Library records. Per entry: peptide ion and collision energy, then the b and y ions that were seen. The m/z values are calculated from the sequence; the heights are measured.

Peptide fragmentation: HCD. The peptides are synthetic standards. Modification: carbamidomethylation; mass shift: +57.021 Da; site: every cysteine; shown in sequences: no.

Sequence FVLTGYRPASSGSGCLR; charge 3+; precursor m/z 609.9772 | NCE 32
175.119:2 y1
247.144:16 b2
360.228:2 b3
574.285:1 y11^2
649.309:2 y6
655.817:4 y12^2
684.328:26 y13^2
734.852:53 y14^2
791.394:100 y15^2
840.928:8 y16^2
991.463:7 y10

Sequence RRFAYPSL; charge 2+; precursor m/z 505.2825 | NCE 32
132.102:17 y1
219.134:17 y2
266.161:13 b4^2
313.210:6 b2
316.187:100 y3
347.693:45 b5^2
396.219:49 b6^2
439.735:49 b7^2
479.250:13 y4
531.315:11 b4
694.378:23 b5
853.457:4 y7

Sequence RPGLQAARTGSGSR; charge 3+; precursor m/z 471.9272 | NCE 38
175.119:38 y1
254.161:4 b2
276.666:4 b5^2
311.183:7 b3
312.185:5 b6^2
319.172:5 y3
396.210:6 y8^2
406.204:4 y4
424.267:16 b4
425.754:7 b8^2
463.226:24 y5
495.757:9 y10^2
504.789:4 b10^2
552.325:21 b5
564.274:40 y6
576.815:14 b12^2
580.810:26 y12^2
620.331:20 b13^2
623.362:16 b6
629.337:100 y13^2
694.399:14 b7

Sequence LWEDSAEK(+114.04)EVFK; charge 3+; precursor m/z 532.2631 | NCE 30
147.113:86 y1
197.128:8 y3^2
294.181:99 y2
300.171:68 b2
382.719:10 y5^2
393.250:29 y3
429.213:6 b3
447.240:9 y6^2
482.759:17 y7^2
522.292:56 y4
526.275:43 y8^2
544.240:9 b4
583.788:27 y9^2
631.272:9 b5
648.309:66 y10^2
702.309:10 b6
741.349:100 y11^2
764.430:71 y5
893.473:62 y6
964.510:36 y7
1051.542:31 y8
1166.569:39 y9
1295.611:10 y10

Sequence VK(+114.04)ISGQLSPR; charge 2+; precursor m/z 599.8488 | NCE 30
175.119:2 y1
272.172:8 y2
342.214:17 b2
359.204:10 y3
455.298:11 b3
472.288:5 y4
542.330:2 b4
550.315:23 y9^2
599.351:15 b5
600.346:33 y5
657.368:14 y6
727.410:3 b6
744.400:63 y7
840.494:3 b7
857.484:100 y8
927.526:2 b8
1099.622:2 y9

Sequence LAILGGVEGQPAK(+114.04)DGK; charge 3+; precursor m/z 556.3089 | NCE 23
147.113:7 y1
185.128:35 b2
204.134:6 y2
298.213:32 b3
319.161:10 y3
365.198:38 y6^2
411.297:14 b4
457.738:2 y8^2
468.318:5 b5
522.259:4 y9^2
561.299:6 y4
571.794:3 y10^2
600.304:17 y11^2
624.408:5 b7
628.815:100 y12^2
632.336:6 y5
685.357:89 y13^2
729.389:72 y6
741.899:76 y14^2
753.451:7 b8
777.418:33 y15^2
810.472:5 b9
914.469:9 y8
938.531:9 b10
1043.512:3 y9

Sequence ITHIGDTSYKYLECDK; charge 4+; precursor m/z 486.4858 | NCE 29
147.113:16 y1
215.139:4 b2
262.140:7 y2
319.169:6 b6^2
352.198:34 b3
369.693:3 b7^2
402.522:1 y9^3
414.184:3 y6^2
422.170:24 y3
436.204:1 y10^3
465.282:5 b4
478.231:20 y7^2
522.303:3 b5
531.248:3 y13^3
551.213:25 y4
558.788:2 b10^2
559.763:18 y8^2
561.268:2 b14^3
576.935:24 y14^3
599.610:2 b15^3
603.279:34 y9^2
610.617:100 y15^3
637.330:16 b6
640.320:8 b11^2
653.803:29 y10^2
664.297:26 y5
696.862:2 b12^2
711.316:7 y11^2
738.378:4 b7
739.827:37 y12^2
796.369:49 y13^2
825.410:2 b8
827.360:46 y6
955.455:10 y7
988.473:2 b9
1118.519:2 y8
1205.551:1 y9

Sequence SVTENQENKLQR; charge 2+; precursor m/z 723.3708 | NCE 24
175.119:13 y1
187.108:9 b2
288.155:7 b3
303.178:11 y2
416.262:17 y3
417.198:3 b4
515.275:24 y8^2
531.241:2 b5
544.357:6 y4
579.797:13 y9^2
630.321:100 y10^2
658.399:14 y5
659.299:3 b6
679.855:2 y11^2
787.442:12 y6
915.501:13 y7
1029.544:20 y8
1143.564:6 b10
1158.586:6 y9
1259.634:15 y10
1271.623:5 b11

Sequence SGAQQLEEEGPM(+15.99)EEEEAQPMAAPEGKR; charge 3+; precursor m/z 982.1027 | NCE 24
145.061:6 b2
175.119:6 y1
216.098:21 b3
344.156:35 b4
360.235:6 y3
472.215:38 b5
478.753:88 y9^2
542.782:8 y10^2
578.301:4 y11^2
585.299:42 b6
586.331:38 y5
642.822:4 y12^2
657.368:25 y6
707.343:4 y13^2
714.342:25 b7
728.405:15 y7
771.865:4 y14^2
836.386:4 y15^2
843.384:15 b8
859.445:4 y8
956.498:77 y9
958.430:29 y17^2
972.427:23 b9
986.941:98 y18^2
1029.448:8 b10
1051.462:44 y19^2
1084.557:8 y10
1115.983:52 y20^2
1155.594:6 y11
1180.505:100 y21^2
1237.047:77 y22^2
1273.536:2 b12
1301.076:35 y23^2
1365.105:4 y24^2
1402.579:4 b13
1988.803:4 b18

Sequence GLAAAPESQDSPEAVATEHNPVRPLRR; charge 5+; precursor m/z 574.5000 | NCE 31
171.113:43 b2
175.119:25 y1
242.150:39 b3
313.187:24 b4
382.232:4 y9^3
384.224:29 b5
447.293:11 y7^2
458.929:7 y11^3
481.277:3 b6
482.608:15 y12^3
504.315:8 y8^2
515.630:11 y13^3
539.310:18 y14^3
541.357:3 y4
572.844:25 y9^2
582.324:11 y15^3
610.320:8 b7
614.675:90 y16^3
637.365:15 y10^2
643.685:27 y17^3
682.028:17 y18^3
687.889:57 y11^2
723.408:100 y12^2
724.714:4 y19^3
753.724:17 y20^3
772.942:36 y13^2
796.739:6 y21^3
808.461:39 y14^2
829.090:9 y22^3
872.982:15 y15^2
921.508:19 y16^2
940.437:3 b10
965.024:6 y17^2
1022.538:5 y18^2

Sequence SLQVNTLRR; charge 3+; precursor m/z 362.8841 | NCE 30
175.119:27 y1
201.123:10 b2
273.180:3 y4^2
330.201:10 y5^2
379.735:38 y6^2
443.764:100 y7^2
500.307:8 y8^2
545.352:2 y4
659.395:6 y5
758.463:2 y6